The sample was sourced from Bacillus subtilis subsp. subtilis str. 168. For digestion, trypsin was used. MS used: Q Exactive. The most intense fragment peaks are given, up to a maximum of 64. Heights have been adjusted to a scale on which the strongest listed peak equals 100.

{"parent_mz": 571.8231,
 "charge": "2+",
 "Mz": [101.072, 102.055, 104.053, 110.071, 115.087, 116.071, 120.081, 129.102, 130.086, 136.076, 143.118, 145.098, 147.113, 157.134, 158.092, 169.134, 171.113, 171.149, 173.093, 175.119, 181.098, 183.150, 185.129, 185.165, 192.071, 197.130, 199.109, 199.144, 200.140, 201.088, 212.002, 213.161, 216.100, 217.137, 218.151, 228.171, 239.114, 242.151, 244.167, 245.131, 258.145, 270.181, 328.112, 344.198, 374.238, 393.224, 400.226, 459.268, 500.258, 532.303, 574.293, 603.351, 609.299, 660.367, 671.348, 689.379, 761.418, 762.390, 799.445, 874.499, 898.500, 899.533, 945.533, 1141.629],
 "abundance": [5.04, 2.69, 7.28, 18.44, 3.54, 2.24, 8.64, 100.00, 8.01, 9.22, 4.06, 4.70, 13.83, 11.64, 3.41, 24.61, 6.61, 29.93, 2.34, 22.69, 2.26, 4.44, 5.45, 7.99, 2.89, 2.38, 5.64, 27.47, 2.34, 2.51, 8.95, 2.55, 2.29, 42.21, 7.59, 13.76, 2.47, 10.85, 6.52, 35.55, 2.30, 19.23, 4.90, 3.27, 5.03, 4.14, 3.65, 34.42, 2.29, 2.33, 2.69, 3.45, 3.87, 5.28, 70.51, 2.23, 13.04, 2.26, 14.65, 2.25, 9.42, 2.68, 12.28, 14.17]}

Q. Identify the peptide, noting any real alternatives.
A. IMVKPDGVQR (confident)

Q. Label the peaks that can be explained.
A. 101.072 Imm-Q, 104.053 Imm-M, 158.092 y1-NH3, 175.119 y1, 217.137 a2, 245.131 b2, 344.198 b3, 400.226 y7²⁺, 459.268 y4, 574.293 y5, 671.348 y6, 799.445 y7, 898.500 y8

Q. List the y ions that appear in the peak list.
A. y1, y4, y5, y6, y7 and y8.